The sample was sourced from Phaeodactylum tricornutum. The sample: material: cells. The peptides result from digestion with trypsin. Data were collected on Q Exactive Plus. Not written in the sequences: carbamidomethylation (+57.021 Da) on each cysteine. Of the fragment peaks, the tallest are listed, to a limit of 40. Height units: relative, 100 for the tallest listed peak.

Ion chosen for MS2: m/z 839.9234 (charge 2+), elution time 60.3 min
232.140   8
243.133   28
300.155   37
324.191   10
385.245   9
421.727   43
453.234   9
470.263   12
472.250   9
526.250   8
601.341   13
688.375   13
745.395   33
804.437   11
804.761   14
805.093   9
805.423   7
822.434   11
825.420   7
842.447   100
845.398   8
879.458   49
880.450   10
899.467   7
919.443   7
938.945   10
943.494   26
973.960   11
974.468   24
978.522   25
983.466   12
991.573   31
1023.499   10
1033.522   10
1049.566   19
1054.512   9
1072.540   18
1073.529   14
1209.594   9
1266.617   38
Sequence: ALDIGCAVGGASFELAK (0.90)
PTMs: only the fixed ones
Molecular formula: C73H119N19O24S
Theoretical neutral mass: 1677.8396 Da
Bond coverage: 7 of 16
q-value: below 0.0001
Protein: 5-histidylcysteine sulfoxide synthase (ovoA, A0A9E8IL83)
Organism: Phaeodactylum tricornutum
Precursor neutral mass: 1677.832 Da
Annotated peaks: 879.458 y9, 1266.617 y13, 300.155 b3, 978.522 y10, 1049.566 y11, 470.263 b5, 804.437 y8-18, 822.434 y8, 1054.512 b12-18, 1209.594 y12